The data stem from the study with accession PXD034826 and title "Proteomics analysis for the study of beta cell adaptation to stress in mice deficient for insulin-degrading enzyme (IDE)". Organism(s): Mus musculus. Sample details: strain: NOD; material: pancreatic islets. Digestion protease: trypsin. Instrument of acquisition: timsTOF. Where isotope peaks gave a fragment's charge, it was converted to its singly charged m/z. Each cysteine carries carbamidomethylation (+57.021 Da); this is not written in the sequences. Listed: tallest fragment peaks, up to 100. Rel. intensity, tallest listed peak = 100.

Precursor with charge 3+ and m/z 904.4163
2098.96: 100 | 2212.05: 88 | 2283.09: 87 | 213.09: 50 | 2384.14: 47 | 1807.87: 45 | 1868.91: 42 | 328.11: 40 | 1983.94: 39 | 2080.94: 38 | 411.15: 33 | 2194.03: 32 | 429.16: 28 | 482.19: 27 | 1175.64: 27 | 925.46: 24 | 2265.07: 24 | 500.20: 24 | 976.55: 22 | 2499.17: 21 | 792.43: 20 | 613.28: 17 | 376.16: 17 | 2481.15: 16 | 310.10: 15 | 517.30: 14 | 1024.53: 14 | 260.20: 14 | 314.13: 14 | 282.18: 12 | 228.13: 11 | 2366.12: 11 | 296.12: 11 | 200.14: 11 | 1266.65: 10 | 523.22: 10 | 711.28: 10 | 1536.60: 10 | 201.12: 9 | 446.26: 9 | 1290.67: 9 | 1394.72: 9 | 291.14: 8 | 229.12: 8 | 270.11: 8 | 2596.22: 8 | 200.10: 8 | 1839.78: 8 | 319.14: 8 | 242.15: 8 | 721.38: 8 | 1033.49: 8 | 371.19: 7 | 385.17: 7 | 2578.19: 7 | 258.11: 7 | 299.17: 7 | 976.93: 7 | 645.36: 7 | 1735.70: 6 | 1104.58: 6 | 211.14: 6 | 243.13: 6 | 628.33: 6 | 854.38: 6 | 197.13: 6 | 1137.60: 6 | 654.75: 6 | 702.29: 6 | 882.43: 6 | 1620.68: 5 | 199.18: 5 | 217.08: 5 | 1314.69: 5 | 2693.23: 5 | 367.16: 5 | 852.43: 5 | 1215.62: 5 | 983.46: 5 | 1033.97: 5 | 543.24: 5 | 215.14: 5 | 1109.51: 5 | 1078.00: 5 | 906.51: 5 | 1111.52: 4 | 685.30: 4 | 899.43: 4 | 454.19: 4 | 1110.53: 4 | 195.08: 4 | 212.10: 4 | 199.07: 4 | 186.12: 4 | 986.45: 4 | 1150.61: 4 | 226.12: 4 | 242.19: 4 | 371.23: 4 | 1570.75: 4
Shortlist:
- DPDTAIDDAQVELDAQALFQAGELK with a calcium ion in place of two protons (+37.947 Da) (unlocalised) (highly likely)
Neutral mass: 2710.227 Da
Explained peaks:
b(2)-H2O	195.08
internal DT-H2O	199.07
internal AQ	200.10
internal QV-CO	200.14
internal ID-CO	201.12
b(2)	213.09
internal EL-CO	215.14
internal DT	217.08
internal QV	228.13
internal ID	229.12
y(2)-H2O	242.19
internal EL	243.13
internal AGE	258.11
y(2)	260.20
internal PDT-H2O	296.12
internal AQV	299.17
b(3)-H2O	310.10
internal PDT	314.13
b(3)	328.11
internal AGEL	371.19
y(3)-H2O	371.23
internal PDTA	385.17
b(4)-H2O	411.15
b(4)	429.16
y(4)	446.26
b(5)-H2O	482.19
b(5)	500.20
y(5)	517.30
b(6)	613.28
y(6)-NH3	628.33
y(6)	645.36
y(7)	792.43
y(16) 2+	899.43
y(9)	976.55
y(18)-H2O 2+	983.46
y(11)	1175.64
y(12)	1290.67
b(14)	1536.60
y(14)	1570.75
b(16)	1735.70
y(17)	1868.91
y(18)	1983.94
y(19)-H2O	2080.94
y(19)	2098.96
y(20)-H2O	2194.03
y(20)	2212.05
y(21)-H2O	2265.07
y(21)	2283.09
y(22)-H2O	2366.12
y(22)	2384.14
y(23)-H2O	2481.15
y(23)	2499.17
y(24)-H2O	2578.19
y(24)	2596.22